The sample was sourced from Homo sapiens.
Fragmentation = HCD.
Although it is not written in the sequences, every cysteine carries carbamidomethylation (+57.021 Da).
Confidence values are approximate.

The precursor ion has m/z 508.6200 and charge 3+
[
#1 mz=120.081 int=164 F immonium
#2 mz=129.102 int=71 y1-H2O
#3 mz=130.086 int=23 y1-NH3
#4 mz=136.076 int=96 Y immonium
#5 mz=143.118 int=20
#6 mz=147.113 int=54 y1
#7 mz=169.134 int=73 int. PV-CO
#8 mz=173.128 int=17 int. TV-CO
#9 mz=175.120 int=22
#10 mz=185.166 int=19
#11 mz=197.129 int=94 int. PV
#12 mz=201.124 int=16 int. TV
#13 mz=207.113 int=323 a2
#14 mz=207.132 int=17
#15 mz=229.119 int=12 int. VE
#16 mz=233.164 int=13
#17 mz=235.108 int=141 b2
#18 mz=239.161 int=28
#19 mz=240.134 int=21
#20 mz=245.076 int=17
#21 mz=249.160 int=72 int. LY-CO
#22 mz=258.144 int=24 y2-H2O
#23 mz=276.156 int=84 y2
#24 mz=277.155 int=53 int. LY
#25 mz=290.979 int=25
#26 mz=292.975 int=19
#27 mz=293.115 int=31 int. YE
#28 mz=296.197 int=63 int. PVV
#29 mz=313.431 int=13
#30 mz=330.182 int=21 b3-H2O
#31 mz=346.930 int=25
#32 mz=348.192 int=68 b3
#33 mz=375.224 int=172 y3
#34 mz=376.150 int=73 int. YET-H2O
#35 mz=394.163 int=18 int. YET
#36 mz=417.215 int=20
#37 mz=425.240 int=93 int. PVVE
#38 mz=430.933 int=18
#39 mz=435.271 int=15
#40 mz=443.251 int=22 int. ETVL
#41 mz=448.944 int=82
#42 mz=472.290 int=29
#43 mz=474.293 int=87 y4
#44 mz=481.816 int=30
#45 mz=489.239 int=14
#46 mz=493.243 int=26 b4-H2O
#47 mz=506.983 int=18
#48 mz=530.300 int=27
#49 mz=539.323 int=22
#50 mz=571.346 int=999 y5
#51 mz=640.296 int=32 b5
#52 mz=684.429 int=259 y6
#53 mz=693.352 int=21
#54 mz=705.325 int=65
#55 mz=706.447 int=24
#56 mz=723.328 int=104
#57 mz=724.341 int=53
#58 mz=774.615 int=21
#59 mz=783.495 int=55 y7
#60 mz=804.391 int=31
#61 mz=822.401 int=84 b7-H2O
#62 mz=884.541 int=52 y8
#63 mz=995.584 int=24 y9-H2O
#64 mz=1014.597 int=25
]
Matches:
- SFLYETVLPVVEK, probability 0.90
Formula: C73H114N14O21 | Mass error: +6.5 ppm | Explained intensity: 80% | Protein match: Exocyst complex component 8 (EXOC8, Q8IYI6) | Position in protein: 679-691 | Taxon: Homo sapiens